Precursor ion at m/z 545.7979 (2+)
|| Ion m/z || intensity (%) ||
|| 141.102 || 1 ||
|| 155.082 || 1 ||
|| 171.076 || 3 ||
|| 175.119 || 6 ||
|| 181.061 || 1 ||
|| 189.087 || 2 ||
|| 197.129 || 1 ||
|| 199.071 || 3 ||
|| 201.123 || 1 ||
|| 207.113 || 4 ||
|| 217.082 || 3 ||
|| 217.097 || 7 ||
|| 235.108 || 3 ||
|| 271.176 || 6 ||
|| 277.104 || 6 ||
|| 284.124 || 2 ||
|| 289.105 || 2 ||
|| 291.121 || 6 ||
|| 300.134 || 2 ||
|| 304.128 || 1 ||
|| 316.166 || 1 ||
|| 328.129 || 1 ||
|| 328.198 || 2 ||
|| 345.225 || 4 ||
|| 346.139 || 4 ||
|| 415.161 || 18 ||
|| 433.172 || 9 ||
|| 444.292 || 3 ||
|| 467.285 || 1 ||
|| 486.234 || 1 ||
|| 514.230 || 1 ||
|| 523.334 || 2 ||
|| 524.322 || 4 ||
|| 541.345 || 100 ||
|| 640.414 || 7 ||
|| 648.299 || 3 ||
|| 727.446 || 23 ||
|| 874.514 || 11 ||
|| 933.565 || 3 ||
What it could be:
1. ESFSVPVGLR (99%)
Modified residues: none
Molecular formula: C49H79N13O15
Theoretical neutral mass: 1089.5819 Da
Error: -0.6 ppm
Matched intensity: 78%
Bond coverage: 7 of 9
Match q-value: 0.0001
Protein: 5'-3' exoribonuclease 1 (Xrn1, P97789)
Residues: 1114-1123
Precursor neutral mass: 1089.581 Da
Annotation: 175.119 is y(1); 189.087 is a(2); 197.129 is int(VP); 199.071 is b(2)-H2O; 207.113 is int(SF-CO); 217.082 is b(2); 217.097 is int(SF-H2O); 235.108 is int(SF); 271.176 is y(5)^2; 328.198 is y(3)-NH3; 345.225 is y(3); 346.139 is b(3)-H2O; 433.172 is b(4)-H2O; 444.292 is y(4); 524.322 is y(5)-NH3; 541.345 is y(5); 640.414 is y(6); 727.446 is y(7); 874.514 is y(8)

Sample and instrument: The sample comes from Mus musculus. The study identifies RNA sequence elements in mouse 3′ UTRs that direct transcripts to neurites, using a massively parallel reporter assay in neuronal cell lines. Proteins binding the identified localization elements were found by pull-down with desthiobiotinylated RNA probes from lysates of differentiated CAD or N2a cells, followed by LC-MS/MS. Recorded for this sample: material: RNA pull-down eluate from differentiated neuronal cell lysate; extract: desthiobiotinylated RNA affinity purification. The proteins were cleaved with trypsin. Spectrometer: Q Exactive HF. Note that fragments of known charge are reported as if singly charged.